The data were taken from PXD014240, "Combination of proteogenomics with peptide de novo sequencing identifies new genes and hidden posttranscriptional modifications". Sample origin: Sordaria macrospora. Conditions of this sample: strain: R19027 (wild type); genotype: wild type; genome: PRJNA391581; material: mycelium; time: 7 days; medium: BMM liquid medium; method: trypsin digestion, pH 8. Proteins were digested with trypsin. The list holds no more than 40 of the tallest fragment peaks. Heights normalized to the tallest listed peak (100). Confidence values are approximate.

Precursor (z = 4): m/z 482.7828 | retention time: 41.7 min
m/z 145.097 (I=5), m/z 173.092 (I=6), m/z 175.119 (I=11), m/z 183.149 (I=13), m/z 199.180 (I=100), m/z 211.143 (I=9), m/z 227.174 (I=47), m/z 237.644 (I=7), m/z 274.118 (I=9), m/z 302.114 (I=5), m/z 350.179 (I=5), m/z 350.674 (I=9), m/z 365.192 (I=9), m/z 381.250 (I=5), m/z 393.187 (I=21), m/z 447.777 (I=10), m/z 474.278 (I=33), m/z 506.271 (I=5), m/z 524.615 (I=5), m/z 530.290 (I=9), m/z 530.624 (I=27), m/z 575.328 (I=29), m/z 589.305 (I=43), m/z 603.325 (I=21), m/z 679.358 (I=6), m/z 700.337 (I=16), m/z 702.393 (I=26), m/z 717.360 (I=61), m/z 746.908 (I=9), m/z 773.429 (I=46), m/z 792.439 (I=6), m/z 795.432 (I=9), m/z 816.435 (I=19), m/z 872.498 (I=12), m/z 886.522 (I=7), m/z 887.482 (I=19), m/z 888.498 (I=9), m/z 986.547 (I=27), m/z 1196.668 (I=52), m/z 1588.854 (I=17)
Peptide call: LILPGTHPIVAVQDGNKR
Confidence: 0.99
PTMs: none | Chemical formula: C86H146N26O24 | Monoisotopic mass: 1927.1003 Da | Precursor error: +0.9 ppm | Matched intensity: 69% | Source protein: TUG ubiquitin-like domain-containing protein (SMACR_04581, A0A8S9A758) | Protein positions: 417-434 | Species: Sordaria macrospora | Observed mass: 1927.102 Da | Order not fixed by the main ion series: P4-H7, P8-I9, G15-K17
Labelled peaks: 199.180 (a2), 717.360 (y6), 1196.668 (y11), 227.174 (b2), 589.305 (y5), 474.278 (y4), 986.547 (y9), 603.325 (int(PGTHPI)), 393.187 (int(PGTH)), 816.435 (y7), 887.482 (y8), 1588.854 (y15), 700.337 (y6-NH3), 183.149 (int(LP-CO)), 175.119 (y1), 211.143 (int(LP)), 530.290 (y15^3+), 350.674 (y6-NH3^2+), 237.644 (y4^2+), 350.179 (y6-H2O^2+), 381.250 (int(ILPG))